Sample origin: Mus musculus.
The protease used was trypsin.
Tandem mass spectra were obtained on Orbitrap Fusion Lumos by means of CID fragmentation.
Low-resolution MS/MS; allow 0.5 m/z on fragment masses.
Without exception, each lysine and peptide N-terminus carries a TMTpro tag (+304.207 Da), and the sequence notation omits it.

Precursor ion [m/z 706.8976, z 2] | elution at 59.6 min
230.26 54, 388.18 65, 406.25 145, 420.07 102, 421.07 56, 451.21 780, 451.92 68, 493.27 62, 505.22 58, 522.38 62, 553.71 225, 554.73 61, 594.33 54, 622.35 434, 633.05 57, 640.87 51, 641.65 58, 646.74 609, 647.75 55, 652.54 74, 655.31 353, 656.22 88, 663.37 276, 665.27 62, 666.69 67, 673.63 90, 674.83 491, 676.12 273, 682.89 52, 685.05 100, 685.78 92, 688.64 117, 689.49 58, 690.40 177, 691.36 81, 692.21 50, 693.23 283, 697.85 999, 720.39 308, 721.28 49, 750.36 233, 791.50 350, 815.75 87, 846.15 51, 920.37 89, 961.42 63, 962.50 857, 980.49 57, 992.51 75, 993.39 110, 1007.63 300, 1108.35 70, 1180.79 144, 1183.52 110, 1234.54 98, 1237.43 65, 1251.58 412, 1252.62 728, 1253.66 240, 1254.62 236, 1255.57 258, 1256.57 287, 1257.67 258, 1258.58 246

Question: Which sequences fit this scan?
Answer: TSEAGPDK
P(correct): 0.99

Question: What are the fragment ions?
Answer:
406.25,b1
451.21,y1
493.27,b2
594.33,a3
622.35,b3
663.37,y3
665.27,a4
693.23,b4
697.85,precursor-H2O(2+)
720.39,y4
721.28,y4 iso1
750.36,b5
791.50,y5
920.37,y6
962.50,b7
1007.63,y7